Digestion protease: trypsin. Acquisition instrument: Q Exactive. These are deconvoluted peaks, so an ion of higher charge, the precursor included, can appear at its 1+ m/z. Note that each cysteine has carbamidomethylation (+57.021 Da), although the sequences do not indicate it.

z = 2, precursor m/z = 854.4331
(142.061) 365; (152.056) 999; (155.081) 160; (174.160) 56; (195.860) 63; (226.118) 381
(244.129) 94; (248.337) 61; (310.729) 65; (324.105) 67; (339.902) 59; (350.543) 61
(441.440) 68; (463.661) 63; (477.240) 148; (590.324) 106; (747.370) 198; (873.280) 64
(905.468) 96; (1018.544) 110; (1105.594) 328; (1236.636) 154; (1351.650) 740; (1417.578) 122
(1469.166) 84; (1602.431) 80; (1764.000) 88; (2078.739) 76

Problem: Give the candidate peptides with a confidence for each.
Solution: ATAIDMSLSDIISTNR (confidence 99%)

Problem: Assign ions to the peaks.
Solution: 155.081 b2-H2O, 226.118 b3-H2O, 244.129 b3, 477.240 y4, 590.324 y5, 905.468 y8, 1018.544 y9, 1105.594 y10, 1236.636 y11, 1351.650 y12

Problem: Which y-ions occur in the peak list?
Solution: y4, y5, y8, y9, y10, y11 and y12.

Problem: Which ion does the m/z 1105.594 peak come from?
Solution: The m/z 1105.594 peak is y10, meaning the last 10 residues (SLSDIISTNR), charge 1+.

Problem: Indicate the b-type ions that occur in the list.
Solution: b3.

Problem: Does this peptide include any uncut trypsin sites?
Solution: Zero.